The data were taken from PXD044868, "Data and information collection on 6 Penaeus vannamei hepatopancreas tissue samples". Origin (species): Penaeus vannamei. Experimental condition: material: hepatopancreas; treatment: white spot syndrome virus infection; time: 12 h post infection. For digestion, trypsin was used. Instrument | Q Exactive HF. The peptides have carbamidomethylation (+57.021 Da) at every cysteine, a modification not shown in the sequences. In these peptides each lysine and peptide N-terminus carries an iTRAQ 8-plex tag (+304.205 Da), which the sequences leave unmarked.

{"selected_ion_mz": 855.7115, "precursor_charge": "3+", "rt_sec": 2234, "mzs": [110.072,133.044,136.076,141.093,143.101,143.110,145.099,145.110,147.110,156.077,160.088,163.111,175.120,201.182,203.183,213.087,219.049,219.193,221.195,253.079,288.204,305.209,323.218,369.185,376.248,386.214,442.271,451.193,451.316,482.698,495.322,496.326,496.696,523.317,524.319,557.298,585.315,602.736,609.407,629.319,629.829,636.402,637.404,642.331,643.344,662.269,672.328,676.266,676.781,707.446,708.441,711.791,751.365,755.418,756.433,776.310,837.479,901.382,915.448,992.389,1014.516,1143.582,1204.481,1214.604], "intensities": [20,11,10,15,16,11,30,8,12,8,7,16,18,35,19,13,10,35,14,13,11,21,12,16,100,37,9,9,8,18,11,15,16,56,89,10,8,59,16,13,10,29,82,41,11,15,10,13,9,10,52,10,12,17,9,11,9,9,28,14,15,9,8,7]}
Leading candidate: HDDCCPDFAEVCLGAQPGGR - 0.99
Modifications: only the fixed ones
Elemental formula: C98[13C]7H161N32[15N]O36S3
Calculated monoisotopic mass: 2564.1149 Da
Precursor error: -0.9 ppm
Explained intensity: 29%
Bonds covered: 14 of 19
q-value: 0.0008
Source protein: SMB domain-containing protein (C7M84_007114, A0A3R7STI2)
Location: 112-131
Measured neutral mass: 2564.113 Da
Order not fixed by the main ion series: P6-D7, A15-Q16, P17-G19
Fragment annotation: 175.12 = y1+, 386.21 = y4+, 585.32 = y6+, 642.33 = y7+, 755.42 = y8+, 915.45 = y9+, 1014.52 = y10+, 1214.60 = y12+, 442.27 = b1+, 557.30 = b2+, 672.33 = b3+, 992.39 = b5+, 496.70 = b5++, 1204.48 = b7+, 602.74 = b7++, 676.27 = b8++, 711.79 = b9++, 776.31 = b10++, 369.19 = y4-NH3+, 110.07 = imm(H), 133.04 = imm(C(cam))